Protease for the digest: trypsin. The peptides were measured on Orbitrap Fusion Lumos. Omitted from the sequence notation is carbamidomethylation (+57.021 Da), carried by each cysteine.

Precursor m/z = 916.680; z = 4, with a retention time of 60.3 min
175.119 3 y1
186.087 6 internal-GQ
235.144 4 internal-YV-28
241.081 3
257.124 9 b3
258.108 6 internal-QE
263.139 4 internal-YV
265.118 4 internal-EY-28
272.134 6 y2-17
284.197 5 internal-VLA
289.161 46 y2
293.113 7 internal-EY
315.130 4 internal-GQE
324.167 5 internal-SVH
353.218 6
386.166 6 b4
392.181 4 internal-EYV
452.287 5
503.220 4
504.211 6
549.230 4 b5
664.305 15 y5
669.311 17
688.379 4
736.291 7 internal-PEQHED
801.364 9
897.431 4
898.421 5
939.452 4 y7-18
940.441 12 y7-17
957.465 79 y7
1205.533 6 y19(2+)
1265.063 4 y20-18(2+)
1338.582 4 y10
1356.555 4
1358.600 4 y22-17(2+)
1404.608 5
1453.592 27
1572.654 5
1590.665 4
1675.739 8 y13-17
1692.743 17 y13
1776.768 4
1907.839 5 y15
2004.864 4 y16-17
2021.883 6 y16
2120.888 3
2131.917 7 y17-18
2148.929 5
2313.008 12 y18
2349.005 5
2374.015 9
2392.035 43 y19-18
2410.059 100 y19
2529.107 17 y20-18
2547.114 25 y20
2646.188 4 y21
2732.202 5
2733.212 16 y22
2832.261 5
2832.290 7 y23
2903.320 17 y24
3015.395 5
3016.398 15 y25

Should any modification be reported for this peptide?
Negative.

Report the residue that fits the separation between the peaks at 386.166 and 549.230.
The match is tyrosine (Y): gap 163.064, residue mass 163.063.

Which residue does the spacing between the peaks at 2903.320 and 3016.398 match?
Spacing 113.078 -> leucine or isoleucine (L/I), residue mass 113.084.

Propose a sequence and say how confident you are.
{"AGQEYVLAVSVHPYQNSQPEQHEDHRPYDNR": 0.99}

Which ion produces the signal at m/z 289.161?
m/z 289.161 represents y2, namely the last 2 residues (NR), charge 1+.

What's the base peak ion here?
m/z 2410.059 corresponds to y19, i.e. the last 19 residues (PYQNSQPEQHEDHRPYDNR), charge 1+.

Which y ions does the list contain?
y1, y2, y5, y7, y10, y13, y15, y16, y18, y19, y20, y21, y22, y23, y24 and y25.